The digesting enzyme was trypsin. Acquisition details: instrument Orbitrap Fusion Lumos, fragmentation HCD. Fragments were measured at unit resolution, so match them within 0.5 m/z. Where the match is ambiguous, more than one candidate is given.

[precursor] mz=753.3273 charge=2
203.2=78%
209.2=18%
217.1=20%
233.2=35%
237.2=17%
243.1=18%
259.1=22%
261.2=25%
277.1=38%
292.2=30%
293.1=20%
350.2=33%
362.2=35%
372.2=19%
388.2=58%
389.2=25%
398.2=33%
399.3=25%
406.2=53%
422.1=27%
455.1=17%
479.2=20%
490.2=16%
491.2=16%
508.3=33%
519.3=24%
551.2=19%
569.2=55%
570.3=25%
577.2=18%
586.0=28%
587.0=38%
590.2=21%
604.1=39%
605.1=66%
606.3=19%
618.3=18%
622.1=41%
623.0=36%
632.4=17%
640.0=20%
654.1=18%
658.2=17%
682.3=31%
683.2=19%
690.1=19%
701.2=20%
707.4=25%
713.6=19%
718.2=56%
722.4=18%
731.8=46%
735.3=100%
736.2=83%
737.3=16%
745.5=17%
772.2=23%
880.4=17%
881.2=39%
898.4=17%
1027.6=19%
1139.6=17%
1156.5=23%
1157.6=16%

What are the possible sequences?
DTYQNLYEEM(ox)LA
Conf.: confident, 99%

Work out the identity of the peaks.
y2 (203.2); y3 (350.2); y4 (479.2); b2 (217.1); b4 (508.3); b5 (622.1); b6 (735.3); b7 (898.4); b8 (1027.6); b9 (1156.5); y5-H2O (590.2); b3-H2O (362.2); b4-H2O (490.2); b7-H2O (880.4); b9-NH3 (1139.6); a6 (707.4); b9 iso1 (1157.6)

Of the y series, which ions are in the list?
y2, y3 and y4.